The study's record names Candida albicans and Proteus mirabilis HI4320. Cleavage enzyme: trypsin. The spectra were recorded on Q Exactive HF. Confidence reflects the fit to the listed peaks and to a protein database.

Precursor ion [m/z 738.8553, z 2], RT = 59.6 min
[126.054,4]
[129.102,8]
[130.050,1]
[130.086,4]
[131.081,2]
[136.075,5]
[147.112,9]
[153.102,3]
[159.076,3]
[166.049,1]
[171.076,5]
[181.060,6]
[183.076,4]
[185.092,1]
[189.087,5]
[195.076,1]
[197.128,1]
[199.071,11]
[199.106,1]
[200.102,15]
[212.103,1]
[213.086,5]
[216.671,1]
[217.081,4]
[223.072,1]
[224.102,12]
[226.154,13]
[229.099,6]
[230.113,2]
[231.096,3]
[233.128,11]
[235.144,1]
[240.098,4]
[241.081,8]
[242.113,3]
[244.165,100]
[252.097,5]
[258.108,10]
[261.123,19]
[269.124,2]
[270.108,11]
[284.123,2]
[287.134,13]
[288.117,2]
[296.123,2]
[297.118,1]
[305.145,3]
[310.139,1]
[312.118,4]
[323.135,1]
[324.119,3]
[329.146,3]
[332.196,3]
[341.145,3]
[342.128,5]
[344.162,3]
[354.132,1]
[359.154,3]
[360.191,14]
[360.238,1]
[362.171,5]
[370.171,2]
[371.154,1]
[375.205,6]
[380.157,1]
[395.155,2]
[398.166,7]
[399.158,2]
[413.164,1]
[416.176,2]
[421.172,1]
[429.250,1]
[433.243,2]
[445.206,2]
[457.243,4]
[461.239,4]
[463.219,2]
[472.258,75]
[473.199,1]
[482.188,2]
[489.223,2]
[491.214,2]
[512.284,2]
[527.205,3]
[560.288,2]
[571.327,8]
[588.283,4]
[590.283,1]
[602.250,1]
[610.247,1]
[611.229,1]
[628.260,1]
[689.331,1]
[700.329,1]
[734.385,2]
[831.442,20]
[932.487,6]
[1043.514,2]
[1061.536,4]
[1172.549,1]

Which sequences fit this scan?
* ESAQETPYVPMPK, 0.99

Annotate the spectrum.
129.102 is y(1)-H2O | 130.086 is y(1)-NH3 | 131.081 is int. SA-CO | 136.075 is imm. Y | 147.112 is y(1) | 159.076 is int. SA | 189.087 is a(2) | 197.128 is int. VP | 199.071 is b(2)-H2O | 199.106 is int. TP | 200.102 is int. AQ | 213.086 is int. ET-H2O | 217.081 is b(2) | 226.154 is y(2)-H2O | 229.099 is int. PM | 230.113 is int. QE-CO | 231.096 is int. ET | 233.128 is int. PY-CO | 240.098 is int. QE-H2O | 244.165 is y(2) | 258.108 is int. QE | 261.123 is int. PY | 269.124 is int. SAQ-H2O | 270.108 is b(3)-H2O | 287.134 is int. SAQ | 288.117 is b(3) | 329.146 is int. AQE | 341.145 is int. QET-H2O | 344.162 is int. TPY-H2O | 359.154 is int. QET | 360.191 is int. PYV | 362.171 is int. TPY | 375.205 is y(3) | 398.166 is b(4)-H2O | 416.176 is b(4) | 457.243 is int. PYVP | 461.239 is int. TPYV | 472.258 is y(4) | 491.214 is int. ETPY | 527.205 is b(5)-H2O | 571.327 is y(5) | 588.283 is int. PYVPM | 628.260 is b(6)-H2O | 734.385 is y(6) | 831.442 is y(7) | 932.487 is y(8) | 1043.514 is y(9)-H2O | 1061.536 is y(9)

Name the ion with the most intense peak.
The peak at m/z 244.165 comes from y(2), that is, the last 2 residues (PK), charge 1+.

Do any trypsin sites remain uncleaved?
There are none.

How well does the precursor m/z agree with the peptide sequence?
The calculated m/z comes out at 738.8556, for an error of -0.4 ppm.

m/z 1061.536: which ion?
mz=1061.536; ion=y(9); description=the last 9 residues (ETPYVPMPK), charge 1+